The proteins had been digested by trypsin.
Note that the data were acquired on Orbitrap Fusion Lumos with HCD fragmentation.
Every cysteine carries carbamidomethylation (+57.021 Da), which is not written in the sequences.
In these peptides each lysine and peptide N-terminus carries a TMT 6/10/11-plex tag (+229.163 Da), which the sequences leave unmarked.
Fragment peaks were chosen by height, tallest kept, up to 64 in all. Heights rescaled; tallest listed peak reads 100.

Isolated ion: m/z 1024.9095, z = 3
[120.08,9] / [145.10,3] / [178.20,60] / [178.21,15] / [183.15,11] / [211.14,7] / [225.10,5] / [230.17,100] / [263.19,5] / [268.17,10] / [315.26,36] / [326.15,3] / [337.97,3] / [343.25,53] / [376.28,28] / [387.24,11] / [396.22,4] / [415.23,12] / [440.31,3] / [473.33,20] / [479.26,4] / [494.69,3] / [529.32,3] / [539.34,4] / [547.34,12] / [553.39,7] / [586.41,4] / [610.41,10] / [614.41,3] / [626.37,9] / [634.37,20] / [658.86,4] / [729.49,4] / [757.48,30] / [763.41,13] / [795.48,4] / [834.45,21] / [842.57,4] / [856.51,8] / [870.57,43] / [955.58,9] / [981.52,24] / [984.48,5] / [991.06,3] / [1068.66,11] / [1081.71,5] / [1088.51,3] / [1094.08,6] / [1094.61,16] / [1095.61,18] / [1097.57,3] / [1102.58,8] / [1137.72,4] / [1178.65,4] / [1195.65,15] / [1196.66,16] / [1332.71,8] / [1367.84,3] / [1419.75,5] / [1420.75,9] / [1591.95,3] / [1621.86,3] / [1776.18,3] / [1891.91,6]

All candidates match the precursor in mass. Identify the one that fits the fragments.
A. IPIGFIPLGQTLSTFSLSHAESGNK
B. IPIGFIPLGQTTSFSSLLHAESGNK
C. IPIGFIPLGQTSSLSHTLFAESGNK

Select C (IPIGFIPLGQTSSLSHTLFAESGNK). For the b and y ions, the match counts are 12 for A, 12 for B and 17 for C.

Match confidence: almost certain, 99%
Identified fragments: 120.08: Imm-F, 183.15: int. PI-CO, 211.14: int. PI, 225.10: int. SH, 230.17: whole tag, 268.17: int. PIG, 315.26: a1, 326.15: int. SHT, 343.25: b1, 376.28: y1, 396.22: int. PLGQ, 415.23: int. PIGF, 440.31: b2, 547.34: y3, 553.39: b3, 610.41: b4, 634.37: y4, 729.49: a5, 757.48: b5, 763.41: y5, 834.45: y6, 842.57: a6, 870.57: b6, 981.52: y7, 1094.61: y8, 1095.61: y8 iso1, 1137.72: b9, 1195.65: y9, 1196.66: y9 iso1, 1332.71: y10, 1419.75: y11